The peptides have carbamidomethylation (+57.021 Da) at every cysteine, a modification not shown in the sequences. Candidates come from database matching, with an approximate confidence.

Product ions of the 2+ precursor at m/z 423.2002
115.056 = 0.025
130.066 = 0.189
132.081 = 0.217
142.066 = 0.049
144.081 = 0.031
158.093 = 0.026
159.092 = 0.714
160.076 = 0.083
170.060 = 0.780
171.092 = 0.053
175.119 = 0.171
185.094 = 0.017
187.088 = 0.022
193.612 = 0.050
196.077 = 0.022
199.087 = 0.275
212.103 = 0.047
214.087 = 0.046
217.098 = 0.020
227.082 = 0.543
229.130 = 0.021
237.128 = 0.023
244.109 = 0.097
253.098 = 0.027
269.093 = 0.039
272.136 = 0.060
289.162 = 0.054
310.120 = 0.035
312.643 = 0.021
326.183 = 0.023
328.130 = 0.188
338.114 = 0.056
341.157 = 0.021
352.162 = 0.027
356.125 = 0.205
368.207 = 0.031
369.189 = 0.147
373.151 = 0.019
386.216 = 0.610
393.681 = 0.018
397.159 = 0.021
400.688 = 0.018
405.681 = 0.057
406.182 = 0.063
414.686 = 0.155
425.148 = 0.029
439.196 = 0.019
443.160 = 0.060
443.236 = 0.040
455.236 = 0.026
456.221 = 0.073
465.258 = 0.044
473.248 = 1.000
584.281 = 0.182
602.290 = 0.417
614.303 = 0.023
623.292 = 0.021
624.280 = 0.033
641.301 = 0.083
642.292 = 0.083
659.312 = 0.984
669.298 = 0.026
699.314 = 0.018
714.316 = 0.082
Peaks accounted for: 175.119 = y1 +R, 289.162 = y2 +N, 386.216 = y3 +P, 473.248 = y4 +S, 237.128 = y4²⁺, 602.290 = y5 +E, 659.312 = y6 +G, 244.109 = b2 +WG, 373.151 = b3 +E, 158.093 = y1-NH3, 272.136 = y2-NH3, 368.207 = y3-H2O, 369.189 = y3-NH3, 455.236 = y4-H2O, 456.221 = y4-NH3, 584.281 = y5-H2O, 641.301 = y6-H2O, 414.686 = precursor-NH3²⁺, 185.094 = SP internal, 212.103 = PN internal, 159.092 = Imm-W
Putative peptide: WGESPNR (0.99)
Modified residues: none
Precursor error: +3.6 ppm
Backbone bonds with an ion: 6 of 6
Source protein: Oncostatin-M (OSM, P13725)
Protein positions: 212-218
Taxon: Homo sapiens

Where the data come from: The biological material was derived from Homo sapiens. Proteolysis was carried out with trypsin. The spectra were recorded with HCD fragmentation.